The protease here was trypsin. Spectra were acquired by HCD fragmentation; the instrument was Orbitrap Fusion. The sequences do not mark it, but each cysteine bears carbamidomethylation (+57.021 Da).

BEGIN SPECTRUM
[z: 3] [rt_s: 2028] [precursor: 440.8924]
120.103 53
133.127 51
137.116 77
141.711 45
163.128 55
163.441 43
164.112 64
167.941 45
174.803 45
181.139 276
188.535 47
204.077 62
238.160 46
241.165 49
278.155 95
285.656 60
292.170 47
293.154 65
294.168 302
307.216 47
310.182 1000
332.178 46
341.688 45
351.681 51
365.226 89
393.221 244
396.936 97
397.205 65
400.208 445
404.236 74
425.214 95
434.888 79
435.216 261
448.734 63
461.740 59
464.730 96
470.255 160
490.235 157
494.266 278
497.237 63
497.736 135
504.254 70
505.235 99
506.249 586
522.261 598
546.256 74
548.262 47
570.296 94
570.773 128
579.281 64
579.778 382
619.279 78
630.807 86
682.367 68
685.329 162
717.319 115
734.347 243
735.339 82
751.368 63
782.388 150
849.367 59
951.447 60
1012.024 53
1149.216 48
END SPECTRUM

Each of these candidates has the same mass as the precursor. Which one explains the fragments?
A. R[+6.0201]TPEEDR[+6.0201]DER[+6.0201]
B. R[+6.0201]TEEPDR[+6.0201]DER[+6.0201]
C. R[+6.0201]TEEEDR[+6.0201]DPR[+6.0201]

B - R[+6.0201]TEEPDR[+6.0201]DER[+6.0201].

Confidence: near certain, 99%
Peak assignments: 310.182 is y(2)+, 522.261 is b(4)+, 506.249 is b(8)++, 400.208 is y(6)++, 579.778 is y(9)++, 294.168 is y(4)++, 494.266 is a(4)+, 181.139 is y(1)+, 435.216 is precursor-NH3+++, 393.221 is b(3)+, 734.347 is b(6)+, 685.329 is y(5)-NH3+, 490.235 is int PDR[+6.0201]D, 782.388 is y(6)-NH3+, 497.736 is b(8)-NH3++, 570.773 is b(9)++, 717.319 is b(6)-NH3+, 505.235 is b(4)-NH3+, 464.730 is y(7)++, 425.214 is y(3)+, 278.155 is int DR[+6.0201], 570.296 is y(4)-NH3+, 365.226 is a(3)+, 434.888 is precursor-H2O+++, 619.279 is int PDR[+6.0201]DE, 504.254 is b(4)-H2O+, 293.154 is y(2)-NH3+, 164.112 is y(1)-NH3+, 497.237 is b(8)-H2O++, 448.734 is b(7)++, 285.656 is y(4)-NH3++, 163.128 is y(1)-H2O+, 351.681 is y(5)++, 292.170 is y(2)-H2O+